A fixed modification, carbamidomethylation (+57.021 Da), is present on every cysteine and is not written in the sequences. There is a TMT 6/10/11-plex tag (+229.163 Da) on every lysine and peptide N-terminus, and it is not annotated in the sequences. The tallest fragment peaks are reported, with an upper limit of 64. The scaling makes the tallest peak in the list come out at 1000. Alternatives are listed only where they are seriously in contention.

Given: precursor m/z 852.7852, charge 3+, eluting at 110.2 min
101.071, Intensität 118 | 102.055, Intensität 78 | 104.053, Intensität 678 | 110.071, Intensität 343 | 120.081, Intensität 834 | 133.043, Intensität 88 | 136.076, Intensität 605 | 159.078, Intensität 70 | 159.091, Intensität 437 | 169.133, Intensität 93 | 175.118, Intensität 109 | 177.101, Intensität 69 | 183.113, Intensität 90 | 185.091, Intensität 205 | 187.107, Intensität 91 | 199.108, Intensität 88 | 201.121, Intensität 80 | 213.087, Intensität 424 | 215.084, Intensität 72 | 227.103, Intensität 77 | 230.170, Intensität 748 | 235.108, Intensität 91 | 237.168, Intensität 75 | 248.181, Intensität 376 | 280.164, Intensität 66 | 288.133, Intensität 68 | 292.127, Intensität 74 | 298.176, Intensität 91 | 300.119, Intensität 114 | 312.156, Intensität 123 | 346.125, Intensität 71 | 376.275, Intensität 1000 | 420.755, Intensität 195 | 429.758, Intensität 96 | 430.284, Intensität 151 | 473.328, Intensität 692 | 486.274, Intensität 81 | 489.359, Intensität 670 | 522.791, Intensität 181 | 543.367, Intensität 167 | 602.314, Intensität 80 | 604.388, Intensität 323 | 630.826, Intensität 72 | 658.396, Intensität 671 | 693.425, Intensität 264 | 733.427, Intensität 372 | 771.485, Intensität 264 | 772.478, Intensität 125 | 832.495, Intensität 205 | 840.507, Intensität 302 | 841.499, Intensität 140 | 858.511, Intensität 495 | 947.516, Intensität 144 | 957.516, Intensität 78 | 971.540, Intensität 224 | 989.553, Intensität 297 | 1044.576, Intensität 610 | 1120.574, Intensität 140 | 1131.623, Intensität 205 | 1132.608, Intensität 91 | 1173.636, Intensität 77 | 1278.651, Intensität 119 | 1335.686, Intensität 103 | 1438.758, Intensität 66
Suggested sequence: SILDISMMTGFSPDVEDLK
Certainty: confident
Modifications: only the fixed ones; Chemical formula: C107[13C]8H188N22[15N]2O36S2; Calculated mass: 2555.3269 Da; Error: +2.7 ppm; Cleavages seen: 15 of 18; From protein: Complement C3 (C3, Q2UVX4); Cleavage: one end was not made by the enzyme; Order not fixed by the main ion series: S1-I2, M8-T9, F11-S12
Peak identities:
m/z 376.275: y1
m/z 120.081: Imm-F
m/z 230.170: whole tag
m/z 104.053: Imm-M
m/z 658.396: b4
m/z 489.359: y2
m/z 1044.576: y7
m/z 858.511: b6
m/z 213.087: int PD
m/z 733.427: y4
m/z 604.388: y3
m/z 840.507: b6-H2O
m/z 989.553: b7
m/z 771.485: b5
m/z 971.540: b7-H2O
m/z 185.091: int SP
m/z 832.495: y5
m/z 522.791: y7++
m/z 543.367: b3
m/z 430.284: b2
m/z 947.516: y6
m/z 312.156: int PDV
m/z 1278.651: b10
m/z 300.119: int SPD
m/z 1335.686: y10
m/z 235.108: int FS
m/z 183.113: int IS-H2O
m/z 201.121: int IS
m/z 102.055: Imm-E
m/z 292.127: int GFS
m/z 630.826: y9-H2O++

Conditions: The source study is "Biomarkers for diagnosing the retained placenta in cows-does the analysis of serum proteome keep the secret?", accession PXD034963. Source organism: Bos taurus. Experimental condition: material: serum; time: 12-24 h after calving; mixed groups: retained placenta and physiologic puerperium samples plus pooled internal standard. Protease: trypsin. For these measurements the instrument was Q Exactive.